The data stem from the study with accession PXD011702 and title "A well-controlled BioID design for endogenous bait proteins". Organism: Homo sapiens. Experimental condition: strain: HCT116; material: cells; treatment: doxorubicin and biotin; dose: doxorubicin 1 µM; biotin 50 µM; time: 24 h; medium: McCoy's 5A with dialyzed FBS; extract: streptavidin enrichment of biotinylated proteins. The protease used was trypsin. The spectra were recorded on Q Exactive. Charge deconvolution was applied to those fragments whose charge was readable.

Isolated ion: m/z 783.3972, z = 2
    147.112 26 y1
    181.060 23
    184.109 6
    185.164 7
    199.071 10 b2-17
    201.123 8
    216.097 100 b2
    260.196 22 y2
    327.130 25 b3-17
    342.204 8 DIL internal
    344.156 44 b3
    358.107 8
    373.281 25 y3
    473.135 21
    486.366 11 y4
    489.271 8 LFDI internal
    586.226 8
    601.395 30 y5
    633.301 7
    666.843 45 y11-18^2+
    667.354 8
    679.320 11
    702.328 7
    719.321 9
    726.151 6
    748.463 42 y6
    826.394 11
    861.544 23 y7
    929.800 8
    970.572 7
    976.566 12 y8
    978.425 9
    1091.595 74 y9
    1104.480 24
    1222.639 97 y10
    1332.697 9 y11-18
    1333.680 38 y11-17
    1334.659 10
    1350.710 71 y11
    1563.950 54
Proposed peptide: SQQMDDLFDILIK
How sure: almost certain
Molecular formula: C69H112N16O23S | Matched intensity: 74% | Backbone bonds with an ion: 11 of 12 | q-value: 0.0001 | Species: Homo sapiens | Measured neutral mass: 1564.780 Da | Termini: one end was not made by the enzyme | Residues whose order the peaks leave open: S1-Q2